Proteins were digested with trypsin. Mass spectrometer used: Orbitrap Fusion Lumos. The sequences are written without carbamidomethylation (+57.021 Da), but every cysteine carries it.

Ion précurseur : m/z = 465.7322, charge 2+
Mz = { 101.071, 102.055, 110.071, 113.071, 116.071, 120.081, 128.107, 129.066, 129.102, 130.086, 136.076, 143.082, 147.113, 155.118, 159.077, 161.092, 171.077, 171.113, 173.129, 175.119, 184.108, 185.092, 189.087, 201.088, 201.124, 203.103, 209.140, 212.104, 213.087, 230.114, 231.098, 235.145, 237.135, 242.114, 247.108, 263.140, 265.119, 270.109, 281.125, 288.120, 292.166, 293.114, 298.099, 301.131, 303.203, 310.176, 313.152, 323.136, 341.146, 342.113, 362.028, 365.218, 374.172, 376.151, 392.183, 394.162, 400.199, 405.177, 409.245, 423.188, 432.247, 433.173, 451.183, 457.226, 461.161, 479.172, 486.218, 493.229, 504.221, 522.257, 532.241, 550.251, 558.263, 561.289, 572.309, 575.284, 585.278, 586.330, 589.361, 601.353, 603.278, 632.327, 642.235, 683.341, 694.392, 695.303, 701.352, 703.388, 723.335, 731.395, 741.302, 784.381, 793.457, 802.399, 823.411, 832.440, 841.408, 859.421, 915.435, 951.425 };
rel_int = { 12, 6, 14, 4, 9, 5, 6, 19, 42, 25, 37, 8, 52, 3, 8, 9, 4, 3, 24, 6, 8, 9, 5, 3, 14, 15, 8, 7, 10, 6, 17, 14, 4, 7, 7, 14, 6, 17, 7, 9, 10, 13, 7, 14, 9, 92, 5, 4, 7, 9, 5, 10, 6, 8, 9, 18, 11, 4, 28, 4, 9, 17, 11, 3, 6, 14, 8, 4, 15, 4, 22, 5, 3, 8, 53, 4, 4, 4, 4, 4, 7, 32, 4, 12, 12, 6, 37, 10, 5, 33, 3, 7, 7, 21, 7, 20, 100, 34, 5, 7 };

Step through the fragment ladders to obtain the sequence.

Precursor m/z = 465.7322, charge = 2+, neutral mass = 929.450 Da.

In the y series, reading runs from the C-terminus and begins at water plus a proton (19.018):
y1 147.113: +128.095 = K
y2 310.176: +163.063 = Y
y3 409.245: +99.069 = V
y4 572.309: +163.064 = Y
y5 701.352: +129.043 = E
y6 802.399: +101.047 = T
y7 859.421: +57.022 = G
Between the last y ion and the whole peptide (MH+): 71.04 = A

b series, N-terminal end first, starting from the mass of a proton (1.007):
b ion 129.066: +128.059 = a gap that could be Q, or A + G
b ion 230.114: +101.048 = T

The spectrum is assigned to AGTEYVYK, calculated mass 929.449 Da.

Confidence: 99%
Annotated peaks: 101.071 -> a2, 102.055 -> imm E, 129.066 -> b2, 129.102 -> y1-H2O, 130.086 -> y1-NH3, 136.076 -> imm Y, 147.113 -> y1, 159.077 -> internal GT, 203.103 -> internal TE-CO, 212.104 -> b3-H2O, 213.087 -> internal TE-H2O, 230.114 -> b3, 231.098 -> internal TE, 235.145 -> internal YV-CO, 263.140 -> internal YV, 265.119 -> internal EY-CO, 270.109 -> internal GTE-H2O, 288.120 -> internal GTE, 292.166 -> y2-H2O, 293.114 -> internal EY, 310.176 -> y2, 341.146 -> b4-H2O, 374.172 -> internal EYV-H2O, 376.151 -> internal TEY-H2O, 392.183 -> internal EYV, 394.162 -> internal TEY, 409.245 -> y3, 451.183 -> internal GTEY, 493.229 -> internal TEYV, 572.309 -> y4, 603.278 -> b6-H2O, 683.341 -> y5-H2O, 701.352 -> y5, 802.399 -> y6, 841.408 -> y7-H2O, 859.421 -> y7
Another precursor seems to contribute: VTVAEEGVK, 2+, precursor 466.26. Ions: 201.124 -> b2, 303.203 -> y3, 432.247 -> y4, 561.289 -> y5, 632.327 -> y6, 731.395 -> y7, 832.440 -> y8